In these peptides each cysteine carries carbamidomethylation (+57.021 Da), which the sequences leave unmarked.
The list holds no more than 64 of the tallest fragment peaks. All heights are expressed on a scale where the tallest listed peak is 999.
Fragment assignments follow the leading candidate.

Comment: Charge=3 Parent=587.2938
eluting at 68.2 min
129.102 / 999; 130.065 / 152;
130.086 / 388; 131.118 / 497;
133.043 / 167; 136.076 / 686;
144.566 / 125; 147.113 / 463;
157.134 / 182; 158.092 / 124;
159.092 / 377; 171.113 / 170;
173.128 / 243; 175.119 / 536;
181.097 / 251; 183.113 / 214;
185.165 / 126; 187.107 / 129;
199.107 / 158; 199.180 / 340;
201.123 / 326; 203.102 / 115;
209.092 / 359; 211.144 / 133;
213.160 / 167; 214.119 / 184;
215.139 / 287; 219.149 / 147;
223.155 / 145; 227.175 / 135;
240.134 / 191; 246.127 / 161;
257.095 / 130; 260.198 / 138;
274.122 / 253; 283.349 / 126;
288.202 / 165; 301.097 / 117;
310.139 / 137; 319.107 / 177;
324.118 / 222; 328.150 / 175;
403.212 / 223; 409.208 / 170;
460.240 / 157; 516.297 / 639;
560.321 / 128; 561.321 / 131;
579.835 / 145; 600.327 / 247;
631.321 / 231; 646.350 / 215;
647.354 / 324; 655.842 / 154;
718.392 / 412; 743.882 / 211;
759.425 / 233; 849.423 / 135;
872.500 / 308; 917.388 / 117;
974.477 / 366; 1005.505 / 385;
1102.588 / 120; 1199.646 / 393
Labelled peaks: 133.043 = immonium C(cam), 158.092 = y1-NH3, 175.119 = y1, 246.127 = a2, 274.122 = b2, 301.097 = int CGT-H2O, 310.139 = int TEP-H2O, 319.107 = int CGT, 328.150 = int TEP, 403.212 = y3, 516.297 = y4, 600.327 = y10(2+), 631.321 = y5, 655.842 = y11-H2O(2+), 743.882 = y13(2+), 759.425 = y6, 872.500 = y7, 1102.588 = y9, 1199.646 = y10
Plausible peptides:
1. LCGTEPTELKDLPMR (prob. 99%)
Modified residues: only the fixed ones
Monoisotopic mass: 1758.8644 Da
Error: -2.8 ppm
Matched intensity: 29%
Protein match: Twinfilin-1 (twf1a, A0A8C4GWN9)
Protein's organism: Dicentrarchus labrax
Precursor neutral mass: 1758.860 Da
Stretches of unproven order: L1-C2, G3-E5, T7-E8, P13-M14

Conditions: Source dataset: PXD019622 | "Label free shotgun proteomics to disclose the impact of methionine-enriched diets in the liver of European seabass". The sample analysed here came from Dicentrarchus labrax. Conditions of this sample: material: liver; time: 85 days of feeding. The proteins underwent trypsin digestion. What were the spectra measured on? Q Exactive.